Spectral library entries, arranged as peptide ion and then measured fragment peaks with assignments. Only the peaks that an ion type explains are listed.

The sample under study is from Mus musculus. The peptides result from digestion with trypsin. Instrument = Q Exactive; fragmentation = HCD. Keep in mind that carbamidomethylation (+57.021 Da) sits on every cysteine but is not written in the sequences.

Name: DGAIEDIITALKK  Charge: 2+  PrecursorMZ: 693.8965
moz=129.1024 | height=35 | id=y_1-H2O; moz=130.0858 | height=18 | id=y_1-NH3; moz=147.1127 | height=29 | id=y_1; moz=173.0555 | height=39 | id=b_2; moz=216.0981 | height=15 | id=a_3; moz=244.0929 | height=100 | id=b_3; moz=357.1749 | height=14 | id=b_4; moz=560.3789 | height=20 | id=y_5; moz=673.4579 | height=20 | id=y_6; moz=901.5722 | height=25 | id=y_8
moz=1030.6051 | height=46 | id=y_9; moz=1143.6952 | height=19 | id=y_10
Estimated confidence: 0.99

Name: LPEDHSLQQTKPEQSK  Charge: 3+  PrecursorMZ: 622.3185
moz=129.1027 | height=49 | id=y_1-H2O; moz=130.0862 | height=6 | id=y_1-NH3; moz=147.1134 | height=9 | id=y_1; moz=183.1500 | height=10 | id=a_2; moz=211.1448 | height=7 | id=b_2; moz=216.1354 | height=7 | id=y_2-H2O; moz=234.1454 | height=6 | id=y_2; moz=342.1309 | height=9 | id=internal-PED; moz=344.1934 | height=5 | id=y_3-H2O; moz=345.1785 | height=4 | id=y_3-NH3
moz=355.1621 | height=7 | id=internal-PEQ; moz=528.7756 | height=5 | id=y_9-NH3 2+; moz=570.2878 | height=4 | id=y_5-H2O; moz=584.6254 | height=77 | id=y_15 3+; moz=584.9597 | height=100 | id=y_15 3+ isotope; moz=588.3004 | height=55 | id=y_5; moz=616.3178 | height=4 | id=parent-H2O 3+; moz=616.6540 | height=8 | id=parent-NH3 3+; moz=637.3462 | height=6 | id=y_11 2+; moz=679.3118 | height=5 | id=b_6
moz=697.3655 | height=4 | id=y_12-NH3 2+; moz=705.8719 | height=11 | id=y_12 2+; moz=706.3763 | height=13 | id=y_12 2+ isotope; moz=716.3938 | height=9 | id=y_6; moz=763.3875 | height=9 | id=y_13 2+; moz=817.4468 | height=11 | id=y_7; moz=818.9051 | height=5 | id=y_14-H2O 2+; moz=819.4084 | height=6 | id=y_14-H2O 2+ isotope; moz=827.9106 | height=14 | id=y_14 2+; moz=828.4138 | height=16 | id=y_14 2+ isotope
moz=867.9156 | height=9 | id=y_15-NH3 2+; moz=876.4322 | height=19 | id=y_15 2+; moz=928.4904 | height=5 | id=y_8-NH3; moz=945.5078 | height=6 | id=y_8; moz=1073.5631 | height=5 | id=y_9
Estimated confidence: 0.99